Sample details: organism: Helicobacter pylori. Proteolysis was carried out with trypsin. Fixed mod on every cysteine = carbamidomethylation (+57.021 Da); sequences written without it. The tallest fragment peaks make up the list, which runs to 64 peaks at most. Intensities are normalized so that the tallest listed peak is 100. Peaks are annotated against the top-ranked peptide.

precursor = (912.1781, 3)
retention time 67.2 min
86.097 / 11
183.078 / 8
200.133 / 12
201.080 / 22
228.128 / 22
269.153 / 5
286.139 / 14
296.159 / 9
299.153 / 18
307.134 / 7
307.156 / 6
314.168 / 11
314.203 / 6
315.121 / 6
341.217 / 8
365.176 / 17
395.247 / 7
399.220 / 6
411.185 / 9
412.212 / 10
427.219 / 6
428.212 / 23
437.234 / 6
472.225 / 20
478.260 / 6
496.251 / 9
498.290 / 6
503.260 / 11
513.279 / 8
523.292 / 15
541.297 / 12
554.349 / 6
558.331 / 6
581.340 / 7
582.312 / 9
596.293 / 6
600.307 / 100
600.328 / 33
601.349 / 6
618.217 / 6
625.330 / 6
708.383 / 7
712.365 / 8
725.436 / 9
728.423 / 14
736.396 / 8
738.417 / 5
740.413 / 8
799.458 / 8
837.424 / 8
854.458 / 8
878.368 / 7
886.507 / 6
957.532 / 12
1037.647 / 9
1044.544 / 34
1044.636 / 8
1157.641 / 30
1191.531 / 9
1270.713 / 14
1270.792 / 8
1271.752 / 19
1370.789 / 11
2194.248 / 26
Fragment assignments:
  86.097 L/I immonium
  183.078 b2-H2O
  286.139 GLD internal
  296.159 b3-H2O
  314.168 b3
  341.217 LNI internal
  399.220 LGLD internal
  411.185 b4-NH3
  428.212 b4
  503.260 y4
  523.292 b5-H2O
  541.297 b5
  600.307 y5
  728.423 y6
  799.458 y7
  837.424 b8-NH3
  957.532 y9
  1044.544 y10
  1157.641 y11
  1270.713 y12
  2194.248 y21
Top hit: EALNIAQNLGLDLVLISASAKPPVCK
Probability: 0.90
Theoretical neutral mass: 2733.5099 Da
Error: +0.9 ppm
Backbone bonds with an ion: 11 of 25
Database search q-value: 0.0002
From protein: Translation initiation factor IF-3 (infC, A0AAD1DAQ1)
Location: 34-59
Observed mass: 2733.512 Da